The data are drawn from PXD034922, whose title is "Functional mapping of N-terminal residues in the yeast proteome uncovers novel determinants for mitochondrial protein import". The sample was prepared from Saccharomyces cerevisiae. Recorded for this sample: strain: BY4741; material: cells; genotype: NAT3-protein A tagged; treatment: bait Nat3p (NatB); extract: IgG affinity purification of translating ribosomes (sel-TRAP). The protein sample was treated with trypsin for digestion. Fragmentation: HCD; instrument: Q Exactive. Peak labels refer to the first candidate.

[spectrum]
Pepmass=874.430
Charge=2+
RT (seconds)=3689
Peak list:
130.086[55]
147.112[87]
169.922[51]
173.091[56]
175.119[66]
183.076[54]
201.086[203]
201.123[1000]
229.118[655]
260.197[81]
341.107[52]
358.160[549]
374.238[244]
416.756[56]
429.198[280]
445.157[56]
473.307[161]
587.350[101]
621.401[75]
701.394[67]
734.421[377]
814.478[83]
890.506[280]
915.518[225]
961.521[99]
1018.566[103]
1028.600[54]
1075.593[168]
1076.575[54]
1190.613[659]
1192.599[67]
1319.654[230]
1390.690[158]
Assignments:
a2: 201.123
y12: 1190.613
b2: 229.118
b3: 358.160
y6: 734.421
y8: 890.506
b4: 429.198
y3: 374.238
y13: 1319.654
internal EA: 201.086
y11: 1075.593
y4: 473.307
y14: 1390.690
y10: 1018.566
y5: 587.350
y1: 147.112
y2: 260.197
internal EA-CO: 173.091
internal EAEN[+0.9840]: 445.157
y1-NH3: 130.086
internal EA-H2O: 183.076
Proposed sequence: DIEAEN[+0.9840]GGAGVFNVNLK (0.98)
Molecular formula: C75H118N20O28
Calculated mass: 1746.8424 Da
Share of listed intensity explained: 85%
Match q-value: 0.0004
Source protein: Nucleolar GTP-binding protein 1 (NOG1, Q02892)
Residues whose order the peaks leave open: D1-I2, G8-A9, G10-V11